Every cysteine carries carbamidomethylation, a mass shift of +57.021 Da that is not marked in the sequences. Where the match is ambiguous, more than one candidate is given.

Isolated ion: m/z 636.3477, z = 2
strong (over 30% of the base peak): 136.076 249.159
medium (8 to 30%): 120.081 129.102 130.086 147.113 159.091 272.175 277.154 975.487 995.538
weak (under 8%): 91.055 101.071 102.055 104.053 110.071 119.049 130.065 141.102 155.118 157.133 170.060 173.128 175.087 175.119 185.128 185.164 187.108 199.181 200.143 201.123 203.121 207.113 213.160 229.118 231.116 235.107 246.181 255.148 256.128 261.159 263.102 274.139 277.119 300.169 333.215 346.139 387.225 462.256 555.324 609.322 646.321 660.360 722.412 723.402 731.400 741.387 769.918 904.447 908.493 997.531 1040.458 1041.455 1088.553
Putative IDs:
- YLSSVLFESVK (0.99)
Modified residues: none
Chemical formula: C60H94N12O18
Monoisotopic mass: 1270.6809 Da
Precursor mass error: -0.0 ppm
Explained intensity: 65%
Cleavages seen: 7 of 10
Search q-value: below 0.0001
Annotation: y1 +K = 147.11, y2 +V = 246.18, y3 +S = 333.22, y4 +E = 462.26, y5 +F = 609.32, y6 +L = 722.41, y9 +SSV = 995.54, b2 +YL = 277.15, y1-H2O = 129.10, y1-NH3 = 130.09, a2 = 249.16, internal LS-CO = 173.13, internal VL-CO = 185.16, internal SV = 187.11, internal LS = 201.12, internal VL = 213.16, internal SSV-H2O = 256.13, internal LF = 261.16, internal SSV = 274.14, internal FE = 277.12, internal LSSV = 387.23, imm E = 102.06, imm F = 120.08, imm Y = 136.08

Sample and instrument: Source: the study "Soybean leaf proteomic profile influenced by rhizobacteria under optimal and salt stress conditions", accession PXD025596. Material from Glycine max was analysed. Digestion enzyme: trypsin. What were the spectra measured on? Q Exactive HF.